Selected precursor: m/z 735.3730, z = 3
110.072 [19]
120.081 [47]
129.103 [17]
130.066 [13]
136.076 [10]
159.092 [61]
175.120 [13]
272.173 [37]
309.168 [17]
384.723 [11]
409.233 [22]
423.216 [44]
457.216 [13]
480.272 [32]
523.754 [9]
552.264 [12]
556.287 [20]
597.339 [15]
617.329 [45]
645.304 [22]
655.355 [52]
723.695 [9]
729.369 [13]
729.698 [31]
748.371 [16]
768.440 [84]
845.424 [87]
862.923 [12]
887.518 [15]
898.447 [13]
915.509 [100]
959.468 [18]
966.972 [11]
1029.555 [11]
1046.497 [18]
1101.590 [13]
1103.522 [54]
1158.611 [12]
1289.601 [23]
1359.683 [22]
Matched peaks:
imm H	110.07
imm F	120.08
imm W	159.09
y1	175.12
y2	272.17
y5^2+	309.17
b7^2+	384.72
y3	409.23
y7^2+	423.22
b4	457.22
y4	480.27
y9^2+	523.75
y10^2+	552.26
b5	556.29
y5	617.33
y11^2+	645.30
b6	655.36
precursor-H2O^3+	729.37
precursor-NH3^3+	729.70
y6	748.37
b7	768.44
y7	845.42
b15^2+	862.92
a8	887.52
b16^2+	898.45
b8	915.51
y8	959.47
b17^2+	966.97
y9	1046.50
b9	1101.59
y10	1103.52
b10	1158.61
y11	1289.60
b12	1359.68
Putative peptide: NRADVVLFWGSNPMHAHPR 98%
Modifications: none
Chemical formula: C98H146N32O25S
Calculated mass: 2203.0858 Da
Precursor error: +5.2 ppm
Intensity explained: 93%
Backbone bonds with an ion: 15 of 18
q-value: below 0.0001
Order not fixed by the main ion series: N1-D4

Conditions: Species listed for the study: Nitratidesulfovibrio vulgaris str. Hildenborough and Methanococcus maripaludis S2. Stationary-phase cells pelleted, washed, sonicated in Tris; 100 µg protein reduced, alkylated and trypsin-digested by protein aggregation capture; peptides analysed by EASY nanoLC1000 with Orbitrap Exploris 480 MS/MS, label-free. Experimental condition: material: whole cells; medium: CCMA medium, anaerobic, 37 °C; time: stationary phase. Protease used: trypsin. Which instrument and fragmentation? Orbitrap Exploris 480 and HCD.